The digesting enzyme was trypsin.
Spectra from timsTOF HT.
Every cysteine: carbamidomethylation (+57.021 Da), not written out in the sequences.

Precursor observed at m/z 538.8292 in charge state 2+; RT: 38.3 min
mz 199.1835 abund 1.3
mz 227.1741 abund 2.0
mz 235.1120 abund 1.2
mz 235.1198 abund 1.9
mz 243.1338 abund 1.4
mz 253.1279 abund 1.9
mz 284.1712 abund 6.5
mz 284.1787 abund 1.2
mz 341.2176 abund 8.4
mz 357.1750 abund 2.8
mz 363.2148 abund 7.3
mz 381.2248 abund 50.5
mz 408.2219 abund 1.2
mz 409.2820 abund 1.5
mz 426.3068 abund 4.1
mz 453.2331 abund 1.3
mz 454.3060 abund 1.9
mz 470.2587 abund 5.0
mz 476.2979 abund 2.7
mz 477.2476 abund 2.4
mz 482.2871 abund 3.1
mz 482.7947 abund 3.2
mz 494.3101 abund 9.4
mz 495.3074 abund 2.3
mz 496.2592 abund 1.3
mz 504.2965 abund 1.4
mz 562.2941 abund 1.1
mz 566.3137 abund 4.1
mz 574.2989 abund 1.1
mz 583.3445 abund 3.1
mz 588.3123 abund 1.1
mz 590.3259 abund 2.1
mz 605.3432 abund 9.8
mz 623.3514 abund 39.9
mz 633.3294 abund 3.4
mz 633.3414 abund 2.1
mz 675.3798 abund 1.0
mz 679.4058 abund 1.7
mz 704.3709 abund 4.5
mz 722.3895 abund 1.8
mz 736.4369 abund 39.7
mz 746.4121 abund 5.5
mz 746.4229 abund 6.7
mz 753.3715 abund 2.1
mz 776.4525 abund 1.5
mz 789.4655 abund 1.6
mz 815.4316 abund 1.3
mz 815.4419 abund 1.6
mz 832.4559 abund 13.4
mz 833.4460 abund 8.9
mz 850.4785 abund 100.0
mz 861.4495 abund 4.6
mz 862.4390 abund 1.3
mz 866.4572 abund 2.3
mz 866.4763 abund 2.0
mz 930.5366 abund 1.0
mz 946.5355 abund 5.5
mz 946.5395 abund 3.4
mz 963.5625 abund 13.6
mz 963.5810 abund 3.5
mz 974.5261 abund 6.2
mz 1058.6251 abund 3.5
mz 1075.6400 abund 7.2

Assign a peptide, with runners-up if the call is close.
LLNIELPHK
Certainty: confident
Also possible: none close

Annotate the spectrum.
ion	m/z
y7	850.48
y3	381.22
y5	623.35
y6	736.44
y8	963.56
y5-18	605.34
y4	494.31
y7-17	833.45
b3	341.22
y3-18	363.21
y2	284.17
y8-17	946.54
LNIE internal	470.26
b5-17	566.31
a4	426.31
y8^2	482.29
b5	583.34
NIE internal	357.18
y4-18	476.30
ELPH internal	477.25
b2	227.17
PH internal	235.12
b4	454.31
b6-17	679.41
b7-17	776.45
IE internal	243.13
a2	199.18
b8	930.54

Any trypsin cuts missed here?
There are none.